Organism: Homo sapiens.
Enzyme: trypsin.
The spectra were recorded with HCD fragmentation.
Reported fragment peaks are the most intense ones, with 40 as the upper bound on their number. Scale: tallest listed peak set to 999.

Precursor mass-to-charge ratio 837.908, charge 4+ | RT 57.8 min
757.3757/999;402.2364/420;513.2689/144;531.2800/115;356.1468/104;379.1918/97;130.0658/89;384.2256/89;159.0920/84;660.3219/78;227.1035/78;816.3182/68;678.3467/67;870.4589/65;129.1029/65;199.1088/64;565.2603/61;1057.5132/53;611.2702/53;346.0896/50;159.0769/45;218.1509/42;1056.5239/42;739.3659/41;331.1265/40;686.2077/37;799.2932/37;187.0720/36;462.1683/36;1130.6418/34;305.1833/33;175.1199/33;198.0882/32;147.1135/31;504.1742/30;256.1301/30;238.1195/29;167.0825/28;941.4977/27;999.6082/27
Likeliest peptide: DDDWGNIKIKNGMTLLMMGSADALPEEPSAK picked at isotope +1 (90%)
PTMs: none
Elemental formula: C143H231N37O49S3
Monoisotopic mass: 3346.5883 Da
Matched intensity: 86%
Backbone bonds with an ion: 12 of 30
From protein: Ubiquitin carboxyl-terminal hydrolase 14 (USP14, P54578)
Location: 55-85
Protein's organism: Homo sapiens
Observed mass: 3347.603 Da (M+1 peak)
Peak labels: 147.11 y1, 218.15 y2, 305.18 y3, 402.24 y4, 531.28 y5, 660.32 y6, 757.38 y7, 379.19 y7^2, 870.46 y8, 941.50 y9, 1056.52 y10, 346.09 b3, 816.32 b7, 129.10 y1-H2O, 384.23 y4-H2O, 513.27 y5-H2O, 739.37 y7-H2O, 686.21 b6-NH3, 799.29 b7-NH3, 159.08 int. SA, 187.07 int. AD, 199.11 int. PE-CO, 227.10 int. PE, 238.12 int. PSA-H2O, 256.13 int. PSA, 331.13 int. GSAD, 356.15 int. PEE, 611.27 int. PEEPSA, 159.09 immonium W